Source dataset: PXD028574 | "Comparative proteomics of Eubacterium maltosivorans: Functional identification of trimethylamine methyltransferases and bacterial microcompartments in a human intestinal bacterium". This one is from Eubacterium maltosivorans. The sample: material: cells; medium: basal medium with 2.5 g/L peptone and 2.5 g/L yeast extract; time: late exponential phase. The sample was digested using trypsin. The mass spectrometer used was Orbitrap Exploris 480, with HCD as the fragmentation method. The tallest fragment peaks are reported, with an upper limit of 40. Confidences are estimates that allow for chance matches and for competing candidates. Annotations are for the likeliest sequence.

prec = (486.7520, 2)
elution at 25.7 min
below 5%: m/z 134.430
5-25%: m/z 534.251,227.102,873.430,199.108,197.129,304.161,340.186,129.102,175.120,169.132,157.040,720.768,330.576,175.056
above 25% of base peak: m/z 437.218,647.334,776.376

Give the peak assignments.
169.132 [a2], 175.120 [y1], 197.129 [b2], 199.108 [internal PE-CO], 227.102 [internal PE], 304.161 [y2], 340.186 [internal PEL], 437.218 [y7++], 534.251 [y4], 647.334 [y5], 776.376 [y6], 873.430 [y7]

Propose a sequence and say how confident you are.
1) VPELTEER (firm)